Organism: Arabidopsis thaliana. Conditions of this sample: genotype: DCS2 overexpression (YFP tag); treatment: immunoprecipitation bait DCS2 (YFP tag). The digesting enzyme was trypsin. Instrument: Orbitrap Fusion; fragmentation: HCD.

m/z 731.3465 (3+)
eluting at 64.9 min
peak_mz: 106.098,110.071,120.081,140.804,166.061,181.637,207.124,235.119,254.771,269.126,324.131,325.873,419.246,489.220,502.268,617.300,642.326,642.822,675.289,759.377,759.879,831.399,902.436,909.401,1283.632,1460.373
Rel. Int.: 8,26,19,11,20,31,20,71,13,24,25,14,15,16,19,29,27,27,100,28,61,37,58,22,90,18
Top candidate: GFFHADPHPGNIAVDDVNGGR
Posterior probability: 90%
Matched intensity: 77%; Bond coverage: 7 of 20; Neutral mass: 2191.018 Da; Order taken from the database: G1-H4, A5-D6, P7-H8, P9-I12, V14-D15, V17-R21
Fragment annotation:
y5 502.268
y6 617.300
y8 831.399
y9 902.436
y13 1283.632
y13 2+ 642.326
y15 2+ 759.377
b4 489.220
b6 675.289
b8 909.401
internal PH-CO 207.124
internal PH 235.119
internal PGN 269.126
internal HAD 324.131
imm(H) 110.071
imm(F) 120.081
y13 2+ M+1 642.822